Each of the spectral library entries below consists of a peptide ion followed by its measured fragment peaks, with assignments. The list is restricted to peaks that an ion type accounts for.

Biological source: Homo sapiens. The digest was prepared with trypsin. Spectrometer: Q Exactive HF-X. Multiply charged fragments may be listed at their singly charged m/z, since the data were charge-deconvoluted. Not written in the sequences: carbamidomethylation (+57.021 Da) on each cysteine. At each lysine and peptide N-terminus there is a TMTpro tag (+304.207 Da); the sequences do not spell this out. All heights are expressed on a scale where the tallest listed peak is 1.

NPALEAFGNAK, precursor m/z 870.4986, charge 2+
120.0811 : 0.305 immonium F
305.2141 : 0.804 intact tag
391.2625 : 0.150 a1
419.2579 : 1.000 b1
451.3206 : 0.588 y1
522.3581 : 0.248 y2
559.3520 : 0.086 a3
587.3486 : 0.267 b3
672.4375 : 0.094 a4
693.4222 : 0.257 y4
700.4328 : 0.182 b4
829.4782 : 0.259 b5
840.4907 : 0.203 y5
900.5143 : 0.175 b6
911.5306 : 0.231 y6
1040.5800 : 0.143 y7
1047.5906 : 0.094 b7
1153.6632 : 0.103 y8
1321.7469 : 0.253 y10
Probability correct: 99%

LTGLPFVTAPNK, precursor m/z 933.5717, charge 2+
120.0811 : 0.018 immonium F
217.1338 : 0.054 internal PF-CO
245.1287 : 0.093 internal PF
305.2145 : 0.197 intact tag
344.1972 : 0.065 internal PFV
390.3040 : 0.135 a1
418.2992 : 0.350 b1
445.2454 : 0.026 internal PFVT
451.3208 : 0.263 y1
516.2824 : 0.046 internal PFVTA
519.3471 : 0.163 b2
558.3585 : 0.045 b3-H2O
565.3647 : 0.053 y2
576.3691 : 0.523 b3
644.4077 : 0.021 y3-H2O
645.3904 : 0.028 y3-NH3
661.4577 : 0.391 a4
662.4175 : 1.000 y3
689.4532 : 0.812 b4
733.4547 : 0.240 y4
786.5062 : 0.021 b5
834.5028 : 0.179 y5
1004.6484 : 0.035 a7
1032.6442 : 0.120 b7
1115.6826 : 0.038 b8-H2O
1133.6910 : 0.088 b8
1159.6826 : 0.020 y8-H2O
1160.6709 : 0.023 y8-NH3
1177.6924 : 0.231 y8
1186.7181 : 0.048 b9-H2O
1204.7296 : 0.070 b9
1448.8477 : 0.018 y11
1866.1368 : 0.357 precursor
Probability correct: 99%

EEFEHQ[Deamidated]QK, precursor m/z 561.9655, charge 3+
110.0717 : 1.000 immonium H
120.0811 : 0.135 immonium F
239.1139 : 0.047 internal EH-CO
249.0983 : 0.078 internal EH-H2O
267.1090 : 0.135 internal EH
305.2142 : 0.088 intact tag
396.1510 : 0.018 internal EHQ[Deamidated]
406.2640 : 0.020 a1
414.1778 : 0.016 internal FEH
434.2575 : 0.101 b1
451.3205 : 0.235 y1
535.3054 : 0.031 a2
543.2190 : 0.015 internal EFEH
552.2993 : 0.015 y6-H2O^2+
579.3795 : 0.198 y2
682.3745 : 0.077 a3
690.4108 : 0.049 y3-H2O
708.4219 : 0.197 y3
710.3689 : 0.266 b3
811.4172 : 0.153 a4
839.4120 : 0.607 b4
845.4810 : 0.144 y4
948.4742 : 0.063 a5
956.5117 : 0.015 y5-H2O
958.4594 : 0.024 b5-H2O
976.4703 : 0.225 b5
1077.5192 : 0.027 a6
1105.5131 : 0.092 b6
1233.5667 : 0.034 b7
1683.8824 : 0.035 precursor
Probability correct: 99%